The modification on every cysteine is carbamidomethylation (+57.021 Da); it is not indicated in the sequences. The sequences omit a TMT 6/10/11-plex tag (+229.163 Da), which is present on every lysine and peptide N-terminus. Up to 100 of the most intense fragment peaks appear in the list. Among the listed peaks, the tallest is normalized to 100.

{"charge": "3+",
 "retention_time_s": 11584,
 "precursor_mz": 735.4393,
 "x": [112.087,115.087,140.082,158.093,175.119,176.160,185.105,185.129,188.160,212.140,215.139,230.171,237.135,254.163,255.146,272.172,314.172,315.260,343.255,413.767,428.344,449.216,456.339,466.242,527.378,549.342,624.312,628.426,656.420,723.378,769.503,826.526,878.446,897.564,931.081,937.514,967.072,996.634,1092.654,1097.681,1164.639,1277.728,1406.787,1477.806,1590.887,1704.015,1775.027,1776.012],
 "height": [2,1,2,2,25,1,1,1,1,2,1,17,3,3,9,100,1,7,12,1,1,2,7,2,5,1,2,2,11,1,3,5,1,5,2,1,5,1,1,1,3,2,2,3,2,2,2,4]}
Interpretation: LLAEIGAVTLVSAPRPDPR (0.99)
PTMs: only the fixed ones
Mass error: +3.1 ppm
Explained intensity: 85%
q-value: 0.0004
Measured neutral mass: 2203.296 Da
Peak identities: immonium R-NH3 at 112.087, y1-NH3 at 158.093, y1 at 175.119, int(LA) at 185.129, int(TL) at 215.139, tag ion at 230.171, y2-H2O at 254.163, y2-NH3 at 255.146, y2 at 272.172, int(LAE) at 314.172, a1 at 315.260, b1 at 343.255, a2 at 428.344, b2 at 456.339, y4-H2O at 466.242, b3 at 527.378, a4 at 628.426, b4 at 656.420, b5 at 769.503, b6 at 826.526, y8-NH3 at 878.446, b7 at 897.564, b17(2+) at 967.072, b8 at 996.634, b9 at 1097.681, b15-NH3 at 1704.015

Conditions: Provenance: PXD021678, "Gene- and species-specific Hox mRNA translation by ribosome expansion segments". This sample is of Mus musculus origin. The sample: strain: C3H/10T1/2; material: cell lysate; extract: 4xS1m aptamer RNA pulldown, RNase A eluate. For digestion, trypsin was used. Fragment spectra were generated by HCD and measured on LTQ Orbitrap Elite.